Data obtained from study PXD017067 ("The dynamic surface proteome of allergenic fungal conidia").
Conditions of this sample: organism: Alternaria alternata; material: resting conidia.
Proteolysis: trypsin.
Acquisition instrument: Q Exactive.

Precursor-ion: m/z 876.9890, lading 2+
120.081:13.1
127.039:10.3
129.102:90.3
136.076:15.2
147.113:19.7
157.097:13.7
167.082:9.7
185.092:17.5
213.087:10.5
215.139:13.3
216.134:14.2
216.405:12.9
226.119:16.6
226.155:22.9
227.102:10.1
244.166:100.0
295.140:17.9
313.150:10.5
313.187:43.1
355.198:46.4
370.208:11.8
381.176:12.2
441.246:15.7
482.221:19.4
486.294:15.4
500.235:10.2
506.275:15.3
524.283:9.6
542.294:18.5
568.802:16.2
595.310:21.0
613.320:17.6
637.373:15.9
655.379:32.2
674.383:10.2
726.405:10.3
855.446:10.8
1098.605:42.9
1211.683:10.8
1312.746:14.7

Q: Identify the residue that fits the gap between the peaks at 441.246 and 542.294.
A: A residue mass of 101.048, that of threonine (T), matches the observed gap of 101.048.

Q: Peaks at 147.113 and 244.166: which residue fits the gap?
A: The interval measures 97.053 and matches proline (P), residue mass 97.053.

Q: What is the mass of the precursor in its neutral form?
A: With 1.00728 as the proton mass, (m/z − 1.00728) × 2 = 1751.963 Da.

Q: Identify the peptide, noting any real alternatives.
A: AGPSKTLPDSVTIIEPK
How sure: near certain

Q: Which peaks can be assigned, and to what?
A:
y1-H2O: 129.102
y1: 147.113
internal PS-CO: 157.097
internal PS-H2O: 167.082
internal PS: 185.092
internal PD: 213.087
internal TL: 215.139
internal SK: 216.134
b3: 226.119
y2-H2O: 226.155
internal EP: 227.102
y2: 244.166
b4-H2O: 295.140
b4: 313.150
internal PSK: 313.187
y3-H2O: 355.198
internal GPSK: 370.208
b5: 441.246
y4: 486.294
internal PDSVT: 500.235
b6-H2O: 524.283
b6: 542.294
b12-H2O++: 568.802
internal PDSVTI: 613.320
b7-H2O: 637.373
b7: 655.379
y10: 1098.605
y11: 1211.683
y12: 1312.746